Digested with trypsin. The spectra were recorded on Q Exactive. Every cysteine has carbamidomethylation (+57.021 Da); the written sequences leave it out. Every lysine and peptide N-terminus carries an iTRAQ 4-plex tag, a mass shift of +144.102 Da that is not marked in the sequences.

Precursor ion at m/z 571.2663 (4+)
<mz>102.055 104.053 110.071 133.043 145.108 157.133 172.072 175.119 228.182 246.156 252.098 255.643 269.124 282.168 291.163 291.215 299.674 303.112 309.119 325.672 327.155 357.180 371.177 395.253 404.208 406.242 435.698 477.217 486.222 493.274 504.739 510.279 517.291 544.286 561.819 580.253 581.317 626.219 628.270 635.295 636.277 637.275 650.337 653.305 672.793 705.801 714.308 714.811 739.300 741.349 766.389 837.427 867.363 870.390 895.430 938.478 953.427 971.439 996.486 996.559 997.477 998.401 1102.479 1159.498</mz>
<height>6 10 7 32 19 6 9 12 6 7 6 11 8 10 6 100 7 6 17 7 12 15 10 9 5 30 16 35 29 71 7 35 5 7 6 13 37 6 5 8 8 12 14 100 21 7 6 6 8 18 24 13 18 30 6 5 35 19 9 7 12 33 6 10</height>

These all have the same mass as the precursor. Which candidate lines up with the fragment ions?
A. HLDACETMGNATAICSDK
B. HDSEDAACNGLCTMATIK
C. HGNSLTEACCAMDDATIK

A, namely HLDACETMGNATAICSDK. b and y ions matched in the spectrum: 25 for A, 2 for B and 2 for C.

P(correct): 0.99
Peak identities: 653.31: y(4), 291.22: y(1), 493.27: y(3), 581.32: b(4), 477.22: b(7)-H2O^2+, 510.28: b(3), 953.43: b(7)-H2O, 133.04: C(cam) immonium, 870.39: b(6), 406.24: y(2), 486.22: b(7)^2+, 766.39: y(5), 672.79: b(11)^2+, 145.11: whole tag, 971.44: b(7), 741.35: b(5), 435.70: b(6)^2+, 580.25: b(9)^2+, 837.43: y(6), 327.16: y(4)^2+, 637.28: b(10)^2+, 255.64: b(3)^2+, 104.05: M immonium, 371.18: b(5)^2+, 282.17: b(1), 1159.50: b(9), 395.25: b(2), 172.07: internal GN, 635.30: y(4)-H2O, 636.28: y(4)-NH3, 110.07: H immonium, 714.81: b(12)-NH3^2+, 303.11: internal MGN, 1102.48: b(8), 102.06: E immonium, 714.31: b(12)-H2O^2+, 291.16: b(4)^2+, 938.48: y(7), 628.27: b(10)-H2O^2+